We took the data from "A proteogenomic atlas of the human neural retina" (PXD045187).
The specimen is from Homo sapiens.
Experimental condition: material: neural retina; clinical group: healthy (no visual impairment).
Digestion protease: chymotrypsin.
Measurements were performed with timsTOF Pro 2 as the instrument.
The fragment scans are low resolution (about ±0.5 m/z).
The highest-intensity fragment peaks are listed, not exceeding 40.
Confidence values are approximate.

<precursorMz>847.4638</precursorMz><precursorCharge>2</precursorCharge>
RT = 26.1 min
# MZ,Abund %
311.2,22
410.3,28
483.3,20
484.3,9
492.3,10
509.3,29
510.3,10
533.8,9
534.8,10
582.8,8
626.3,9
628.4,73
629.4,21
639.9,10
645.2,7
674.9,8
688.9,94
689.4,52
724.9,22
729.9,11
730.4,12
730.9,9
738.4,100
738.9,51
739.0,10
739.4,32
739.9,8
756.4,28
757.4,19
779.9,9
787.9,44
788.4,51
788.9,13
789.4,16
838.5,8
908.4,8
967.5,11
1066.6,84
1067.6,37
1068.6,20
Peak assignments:
- b8-H2O or b15++, 738.4
- b14++, 688.9
- b11, 1066.6
- y6, 628.4
- b16++, 787.9
- b11 isotope, 1067.6
- b8, 756.4
- y6 isotope, 629.4
- b5, 483.3
- b10, 967.5
- b5 isotope, 484.3
- b11++, 533.8
- p-H2O++, 838.5
Best hit: GRVAVSADPNVPNVVVT - 90%
Chemical formula: C73H124N22O24 | Mass error: -1.7 ppm | Explained intensity: 52% | Cleavages seen: 6 of 16 | Organism: Homo sapiens | Peptide ends: one end was not made by the enzyme